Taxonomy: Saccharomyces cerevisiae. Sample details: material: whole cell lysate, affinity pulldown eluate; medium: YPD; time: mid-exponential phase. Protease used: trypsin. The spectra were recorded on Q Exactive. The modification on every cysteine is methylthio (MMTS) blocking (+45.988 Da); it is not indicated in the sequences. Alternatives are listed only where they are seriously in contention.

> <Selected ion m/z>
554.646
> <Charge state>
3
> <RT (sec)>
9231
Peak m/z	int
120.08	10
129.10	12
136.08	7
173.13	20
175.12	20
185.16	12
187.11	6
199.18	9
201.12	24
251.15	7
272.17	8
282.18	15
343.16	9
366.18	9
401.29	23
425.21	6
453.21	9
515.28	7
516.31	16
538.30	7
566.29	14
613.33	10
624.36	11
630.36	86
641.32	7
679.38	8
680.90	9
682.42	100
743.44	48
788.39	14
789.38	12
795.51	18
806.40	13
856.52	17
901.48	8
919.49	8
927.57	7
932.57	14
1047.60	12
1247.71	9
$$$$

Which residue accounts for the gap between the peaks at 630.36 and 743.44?
They sit 113.08 apart, and that matches leucine or isoleucine (L/I) (residue mass 113.08).

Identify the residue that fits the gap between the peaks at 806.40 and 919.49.
The spacing comes out at 113.09. That corresponds to leucine or isoleucine (L/I), residue mass 113.08.

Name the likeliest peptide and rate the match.
QYKDSLALINDLLR, probability 99%

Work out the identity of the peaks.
{"y5+": 630.36, "y6+": 743.44, "internal SL": 201.12, "y3+": 401.29, "internal SL-CO": 173.13, "y1+": 175.12, "y7+": 856.52, "y4+": 516.31, "b7-H2O+": 788.39, "b7+": 806.40, "b7-NH3+": 789.38, "y5-NH3+": 613.33, "internal IND": 343.16, "b8+": 919.49, "b8-H2O+": 901.48, "y8+": 927.57, "imm. Y": 136.08}

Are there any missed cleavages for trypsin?
1, on the C-terminal side of K3.

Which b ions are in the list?
b7 and b8.

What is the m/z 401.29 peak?
That's y3+ at m/z 401.29, in other words the last 3 residues (LLR), charge 1+.

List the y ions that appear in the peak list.
y1, y3, y4, y5, y6, y7 and y8.